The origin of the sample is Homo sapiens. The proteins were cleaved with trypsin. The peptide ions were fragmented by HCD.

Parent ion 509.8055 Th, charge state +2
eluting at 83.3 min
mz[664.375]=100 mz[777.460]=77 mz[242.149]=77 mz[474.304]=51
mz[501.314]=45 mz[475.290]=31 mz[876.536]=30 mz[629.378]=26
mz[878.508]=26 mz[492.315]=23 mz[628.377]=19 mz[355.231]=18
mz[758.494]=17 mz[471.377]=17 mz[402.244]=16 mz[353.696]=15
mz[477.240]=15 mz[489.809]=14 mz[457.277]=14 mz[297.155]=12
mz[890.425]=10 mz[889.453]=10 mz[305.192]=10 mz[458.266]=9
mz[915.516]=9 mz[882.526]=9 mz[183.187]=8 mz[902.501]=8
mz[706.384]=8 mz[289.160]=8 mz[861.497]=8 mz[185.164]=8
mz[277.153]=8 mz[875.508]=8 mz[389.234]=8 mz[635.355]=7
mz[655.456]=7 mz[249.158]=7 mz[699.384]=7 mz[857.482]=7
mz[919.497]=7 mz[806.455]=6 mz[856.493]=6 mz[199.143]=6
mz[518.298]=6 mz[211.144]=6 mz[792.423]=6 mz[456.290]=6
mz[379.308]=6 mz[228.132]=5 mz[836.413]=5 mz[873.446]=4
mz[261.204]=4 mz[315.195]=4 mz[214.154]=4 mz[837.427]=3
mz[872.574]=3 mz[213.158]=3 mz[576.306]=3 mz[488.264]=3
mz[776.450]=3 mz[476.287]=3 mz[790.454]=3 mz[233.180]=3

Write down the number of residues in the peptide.
A total of 8 residues.

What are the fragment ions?
internal-VL-CO at 185.16; internal-VL at 213.16; a2 at 214.15; internal-LN at 228.13; b2 at 242.15; internal-LY-CO at 249.16; internal-LY at 277.15; y2 at 289.16; b3 at 355.23; y6^2 at 389.23; y3 at 402.24; internal-VLYV at 475.29; y4 at 501.31; b4 at 518.30; y5 at 664.38; y6 at 777.46; y7 at 876.54

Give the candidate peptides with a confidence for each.
[Carbamyl]-VVLYVLNR
Confidence in the match: 0.99

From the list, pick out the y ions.
y2, y3, y4, y5, y6 and y7.